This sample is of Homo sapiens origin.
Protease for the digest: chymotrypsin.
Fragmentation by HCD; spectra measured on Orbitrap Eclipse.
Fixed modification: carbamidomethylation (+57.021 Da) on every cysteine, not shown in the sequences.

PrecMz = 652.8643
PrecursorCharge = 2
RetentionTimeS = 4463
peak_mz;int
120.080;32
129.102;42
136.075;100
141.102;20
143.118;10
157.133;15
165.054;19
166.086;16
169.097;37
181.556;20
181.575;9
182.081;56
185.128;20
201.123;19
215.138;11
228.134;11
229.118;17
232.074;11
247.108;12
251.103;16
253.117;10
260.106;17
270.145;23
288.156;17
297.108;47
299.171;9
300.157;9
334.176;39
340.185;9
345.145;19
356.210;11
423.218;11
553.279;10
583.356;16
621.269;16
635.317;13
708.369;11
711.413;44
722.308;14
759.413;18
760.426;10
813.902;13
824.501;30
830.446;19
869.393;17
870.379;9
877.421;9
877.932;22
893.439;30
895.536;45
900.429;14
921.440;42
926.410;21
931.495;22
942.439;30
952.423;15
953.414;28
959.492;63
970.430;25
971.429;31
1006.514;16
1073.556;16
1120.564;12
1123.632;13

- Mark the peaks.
  immonium Y 136.075
y1 182.081
y2 297.108
internal-ALD 300.157
b6++ 356.210
b5 583.356
b6 711.413
b7 824.501
b8 895.536

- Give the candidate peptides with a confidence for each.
  1. KLQNVQIALDY: 99%

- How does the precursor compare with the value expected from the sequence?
  Referenced to the computed m/z of 652.8641, the error is +0.3 ppm.

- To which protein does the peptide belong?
  Plectin (PLEC, Q15149), residues 236 to 246.

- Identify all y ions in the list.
  y1 and y2.

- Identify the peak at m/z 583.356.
  The ion b5 gives the peak at m/z 583.356; it corresponds to the first 5 residues (KLQNV), charge 1+.